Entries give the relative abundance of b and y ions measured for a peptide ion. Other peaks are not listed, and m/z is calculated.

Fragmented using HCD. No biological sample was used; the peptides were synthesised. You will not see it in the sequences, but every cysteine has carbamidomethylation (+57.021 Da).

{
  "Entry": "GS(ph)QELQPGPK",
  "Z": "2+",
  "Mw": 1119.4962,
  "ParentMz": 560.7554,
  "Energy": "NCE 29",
  "MZ": [147.113,244.166,301.187,398.240,526.298,639.382,768.425,974.398],
  "ab": [3,12,8,100,21,54,60,3],
  "assignment": ["y1","y2","y3","y4","y5","y6","y7","b9"]
}

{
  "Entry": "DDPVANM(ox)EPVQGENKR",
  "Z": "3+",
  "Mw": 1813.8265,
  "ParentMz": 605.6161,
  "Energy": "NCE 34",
  "MZ": [175.119,209.132,231.061,302.164,303.214,328.114,366.193,415.728,417.257,427.182,464.254,498.219,528.775,546.299,602.293,603.321,612.262,659.314,694.833,731.379,744.367,792.894,830.448,927.501,1056.543,1203.579],
  "ab": [29,3,36,10,6,53,13,4,17,12,58,8,8,9,21,89,2,46,100,77,29,31,14,87,15,2],
  "assignment": ["y1","y3++","b2","y5++","y2","b3","y6++","y7++","y3","b4","y8++","b5","y9++","y4","y10++","y5","b6","y11++","y12++","y6","y13++","y14++","y7","y8","y9","y10"]
}

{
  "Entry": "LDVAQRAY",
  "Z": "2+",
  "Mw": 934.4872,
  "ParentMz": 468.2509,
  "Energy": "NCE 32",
  "MZ": [182.081,229.118,253.118,328.187,354.195,399.224,409.219,537.278,608.315,683.383,707.383,822.410],
  "ab": [19,40,2,7,3,1,9,40,100,3,83,69],
  "assignment": ["y1","b2","y2","b3","y6++","b4","y3","y4","y5","b6","y6","y7"]
}

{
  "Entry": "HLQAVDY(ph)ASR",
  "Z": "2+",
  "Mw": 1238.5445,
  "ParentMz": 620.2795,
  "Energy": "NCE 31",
  "MZ": [175.119,251.150,262.151,333.188,379.209,450.246,549.314,576.218,664.341,691.245,790.313,861.350,978.408,989.409,1102.493],
  "ab": [17,100,2,43,10,8,3,17,4,19,26,60,3,16,46],
  "assignment": ["y1","b2","y2","y3","b3","b4","b5","y4","b6","y5","y6","y7","b8","y8","y9"]
}

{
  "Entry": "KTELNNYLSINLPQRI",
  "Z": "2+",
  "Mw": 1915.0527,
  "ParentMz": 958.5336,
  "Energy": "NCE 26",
  "MZ": [230.150,288.203,359.193,416.262,472.277,513.314,586.320,626.398,700.362,740.441,853.525,863.426,892.986,894.486,940.557,976.510,1053.641,1063.542,1176.626,1216.705,1290.669,1330.748,1403.753,1444.791],
  "ab": [8,6,10,2,14,100,6,17,6,38,16,12,15,5,54,16,33,6,6,12,3,6,4,3],
  "assignment": ["b2","y2","b3","y3","b4","y4","b5","y5","b6","y6","y7","b7","b15++","y15++","y8","b8","y9","b9","b10","y10","b11","y11","b12","y12"]
}

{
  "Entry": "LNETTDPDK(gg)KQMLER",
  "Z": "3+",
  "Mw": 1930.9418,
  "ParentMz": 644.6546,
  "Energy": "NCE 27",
  "MZ": [175.119,228.134,304.162,357.177,417.246,458.225,523.792,548.286,581.306,629.832,674.299,676.345,687.346,737.870,788.393,852.915,909.936,1046.578,1258.657],
  "ab": [5,28,3,11,5,3,8,8,2,94,1,9,18,52,71,100,63,3,6],
  "assignment": ["y1","b2","y2","b3","y3","b4","y7++","y4","y8++","y9++","b6","y5","y10++","y11++","y12++","y13++","y14++","y7","y9"]
}

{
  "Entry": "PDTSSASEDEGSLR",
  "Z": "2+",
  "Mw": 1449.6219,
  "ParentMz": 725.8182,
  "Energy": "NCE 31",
  "MZ": [175.119,213.087,288.203,314.135,375.235,401.167,432.257,488.199,525.739,559.236,561.299,569.255,646.268,676.326,775.310,805.369,890.337,892.401,963.438,1019.380,1050.470,1137.502,1238.550,1353.576],
  "ab": [14,59,5,48,3,23,28,9,1,8,39,1,4,31,3,31,5,100,64,2,59,56,17,12],
  "assignment": ["y1","b2","y2","b3","y3","b4","y4","b5","y10++","b6","y5","y11++","b7","y6","b8","y7","b9","y8","y9","b10","y10","y11","y12","y13"]
}

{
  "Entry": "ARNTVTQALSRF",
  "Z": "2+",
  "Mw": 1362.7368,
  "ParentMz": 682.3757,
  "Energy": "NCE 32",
  "MZ": [599.836,822.447,842.448,1136.606],
  "ab": [100,100,50,100],
  "assignment": ["b11++","y7","b8","y10"]
}

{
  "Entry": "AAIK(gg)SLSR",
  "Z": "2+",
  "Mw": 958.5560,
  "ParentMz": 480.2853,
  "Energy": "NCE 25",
  "MZ": [143.081,175.119,256.166,262.151,352.706,375.235,409.248,444.767,462.267,498.303,585.336,698.420,704.405,817.489,888.526],
  "ab": [11,9,11,15,19,11,100,20,50,16,3,6,70,30,3],
  "assignment": ["b2","y1","b3","y2","y5++","y3","y6++","y7++","y4","b4","b5","b6","y5","y6","y7"]
}

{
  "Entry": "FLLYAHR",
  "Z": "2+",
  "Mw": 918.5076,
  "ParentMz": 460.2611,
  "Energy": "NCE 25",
  "MZ": [175.119,261.160,273.643,312.178,330.185,374.244,383.215,386.727,546.278,659.362,772.446],
  "ab": [6,48,2,5,22,8,18,13,56,100,9],
  "assignment": ["y1","b2","y4++","y2","y5++","b3","y3","y6++","y4","y5","y6"]
}